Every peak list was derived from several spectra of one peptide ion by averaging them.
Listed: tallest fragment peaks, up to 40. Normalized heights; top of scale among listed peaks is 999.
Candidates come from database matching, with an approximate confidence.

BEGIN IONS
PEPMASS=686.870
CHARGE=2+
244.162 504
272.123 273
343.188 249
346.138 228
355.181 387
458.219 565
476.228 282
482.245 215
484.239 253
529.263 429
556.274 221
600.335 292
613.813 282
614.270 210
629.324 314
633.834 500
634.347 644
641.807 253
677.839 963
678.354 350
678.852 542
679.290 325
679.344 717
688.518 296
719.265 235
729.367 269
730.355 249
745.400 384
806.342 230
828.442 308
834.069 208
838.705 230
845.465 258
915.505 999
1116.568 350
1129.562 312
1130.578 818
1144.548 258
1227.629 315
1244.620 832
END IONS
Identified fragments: y2 at 244.162, y7 at 745.400, y9 at 915.505, y12 at 1244.620, b4 at 458.219, b5 at 529.263, b7 at 729.367, b8 at 828.442, b11 at 1129.562, b12 2+ at 613.813, b11-H2O 2+ at 556.274, prec-NH3 2+ at 678.354, internal AEA at 272.123, prec-NH3 2+ M+1 at 678.852, prec-NH3 2+ M+2 at 679.344
Rank 1: KEAEAVTVATEPK, secure, 99%
Elemental formula: C59H101N15O22 | Intensity explained: 45% | Bonds covered: 8 of 12 | Stretches of unproven order: E2-E4, A9-E11

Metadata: Source organism: Zea mays. Fragmentation type: CID.